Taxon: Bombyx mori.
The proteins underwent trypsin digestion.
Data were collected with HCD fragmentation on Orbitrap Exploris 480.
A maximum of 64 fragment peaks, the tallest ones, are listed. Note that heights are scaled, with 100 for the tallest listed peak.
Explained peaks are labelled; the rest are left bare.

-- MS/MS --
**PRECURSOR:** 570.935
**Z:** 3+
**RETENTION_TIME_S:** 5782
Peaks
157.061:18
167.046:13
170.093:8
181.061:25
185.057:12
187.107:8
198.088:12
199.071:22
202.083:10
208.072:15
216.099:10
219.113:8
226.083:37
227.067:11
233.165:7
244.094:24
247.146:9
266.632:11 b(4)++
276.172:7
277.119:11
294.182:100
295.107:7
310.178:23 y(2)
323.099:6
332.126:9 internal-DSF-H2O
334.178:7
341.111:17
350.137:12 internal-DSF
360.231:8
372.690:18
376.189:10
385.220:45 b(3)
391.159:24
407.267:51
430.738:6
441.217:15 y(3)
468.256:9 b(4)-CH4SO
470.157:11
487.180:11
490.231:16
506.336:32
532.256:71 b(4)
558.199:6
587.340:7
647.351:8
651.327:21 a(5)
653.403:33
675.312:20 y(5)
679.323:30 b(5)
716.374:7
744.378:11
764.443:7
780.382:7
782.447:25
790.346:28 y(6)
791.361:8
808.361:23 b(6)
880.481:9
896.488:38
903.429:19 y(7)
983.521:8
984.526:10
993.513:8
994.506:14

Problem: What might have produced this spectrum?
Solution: RLDM[Oxidation]FELDSFMYK (99%)

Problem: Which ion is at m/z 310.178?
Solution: m/z 310.178 is identified as y(2), representing the last 2 residues (YK), charge 1+.

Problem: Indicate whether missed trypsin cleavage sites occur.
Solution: Missed sites: 1, after R1.